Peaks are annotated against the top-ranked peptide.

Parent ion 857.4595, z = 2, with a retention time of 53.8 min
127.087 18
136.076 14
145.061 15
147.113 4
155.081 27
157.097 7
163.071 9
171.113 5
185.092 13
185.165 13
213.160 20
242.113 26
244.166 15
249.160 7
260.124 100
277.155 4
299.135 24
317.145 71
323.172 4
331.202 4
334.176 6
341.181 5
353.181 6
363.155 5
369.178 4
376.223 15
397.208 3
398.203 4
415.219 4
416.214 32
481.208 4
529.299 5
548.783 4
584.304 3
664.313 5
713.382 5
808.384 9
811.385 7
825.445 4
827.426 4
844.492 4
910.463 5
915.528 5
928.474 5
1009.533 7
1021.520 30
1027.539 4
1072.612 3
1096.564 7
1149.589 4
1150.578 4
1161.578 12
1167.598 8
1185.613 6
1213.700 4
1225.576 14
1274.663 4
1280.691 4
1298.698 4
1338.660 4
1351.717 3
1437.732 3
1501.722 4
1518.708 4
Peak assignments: 163.071 -> y2 +SG | 260.124 -> y3 +P | 317.145 -> y4 +G | 416.214 -> y5 +V | 529.299 -> y6 +I | 415.219 -> b4 | 713.382 -> b7 +LGQ | 827.426 -> b8 +N | 928.474 -> b9 +T | 1027.539 -> b10 +V | 1185.613 -> b12 +SA | 1298.698 -> b13 +I | 145.061 -> y2-H2O | 242.113 -> y3-H2O | 299.135 -> y4-H2O | 398.203 -> y5-H2O | 397.208 -> b4-H2O | 910.463 -> b9-H2O | 1009.533 -> b10-H2O | 1096.564 -> b11-H2O | 1167.598 -> b12-H2O | 1280.691 -> b13-H2O | 127.087 -> internal GP-CO | 155.081 -> internal GP | 157.097 -> internal VG | 171.113 -> internal LG | 185.092 -> internal PS | 185.165 -> internal IV-CO | 213.160 -> internal IV | 341.181 -> internal VGPS
Suggested sequence: LATELGQNTVSAIVGPSG
Est. probability: 90%
Modifications: none | Calculated mass: 1712.8945 Da | Matched intensity: 67% | Cleavages seen: 10 of 17 | Organism: Synechocystis sp. | Peptide ends: one end was not made by the enzyme | Order not shown by the fragments: L1-E4, L5-Q7, S11-A12, S17-G18

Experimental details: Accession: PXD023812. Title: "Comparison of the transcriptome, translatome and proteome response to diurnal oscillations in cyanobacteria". This one is from Synechocystis sp. PCC 6803 substr. GT-I. Conditions of this sample: strain: PCC 6803 substrain GT-I; material: cells; medium: BG-11; setting: turbidostat photobioreactor, artificial day-night light regime, 7% CO2. Proteolytic enzyme: trypsin. The peptide ions were fragmented by HCD; the mass spectrometer was Q Exactive HF.